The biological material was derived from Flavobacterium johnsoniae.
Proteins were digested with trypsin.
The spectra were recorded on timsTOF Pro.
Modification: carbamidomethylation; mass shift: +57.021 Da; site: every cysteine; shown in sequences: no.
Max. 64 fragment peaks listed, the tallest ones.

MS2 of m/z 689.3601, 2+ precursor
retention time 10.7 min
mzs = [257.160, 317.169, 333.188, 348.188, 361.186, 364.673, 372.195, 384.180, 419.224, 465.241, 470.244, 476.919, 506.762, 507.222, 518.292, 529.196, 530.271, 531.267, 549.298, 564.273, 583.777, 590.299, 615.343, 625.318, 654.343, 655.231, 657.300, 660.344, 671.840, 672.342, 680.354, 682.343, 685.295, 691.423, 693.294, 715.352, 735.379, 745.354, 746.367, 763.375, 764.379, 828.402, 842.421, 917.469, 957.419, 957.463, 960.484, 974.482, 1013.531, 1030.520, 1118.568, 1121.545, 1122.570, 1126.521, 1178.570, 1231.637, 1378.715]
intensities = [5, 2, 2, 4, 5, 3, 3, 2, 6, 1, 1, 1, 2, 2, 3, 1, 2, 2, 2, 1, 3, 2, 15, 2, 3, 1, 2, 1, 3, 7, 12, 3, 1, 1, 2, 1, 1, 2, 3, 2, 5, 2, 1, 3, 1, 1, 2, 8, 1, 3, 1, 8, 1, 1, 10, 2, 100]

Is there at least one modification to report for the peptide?
No.

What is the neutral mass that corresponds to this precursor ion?
M = (m/z − 1.00728) × 2 = 1376.706 Da.

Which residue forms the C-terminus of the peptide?
Lysine (K)

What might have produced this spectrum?
  AKGFGSSQPVASNK 0.99

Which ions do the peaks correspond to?
257.160 = b3, 348.188 = y3, 419.224 = y4, 506.762 = b11-H2O++, 518.292 = y5, 530.271 = b6-H2O, 615.343 = y6, 680.354 = prec-H2O++, 735.379 = a8, 745.354 = b8-H2O, 763.375 = b8, 842.421 = b9-H2O, 917.469 = y9, 957.463 = y10-NH3, 974.482 = y10, 1030.520 = b11, 1121.545 = y11, 1178.570 = y12

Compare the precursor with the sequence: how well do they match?
Calculated m/z: 689.3597; error: +0.6 ppm.

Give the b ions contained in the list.
b3, b8 and b11.

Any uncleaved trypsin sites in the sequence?
Missed after K2; count 1.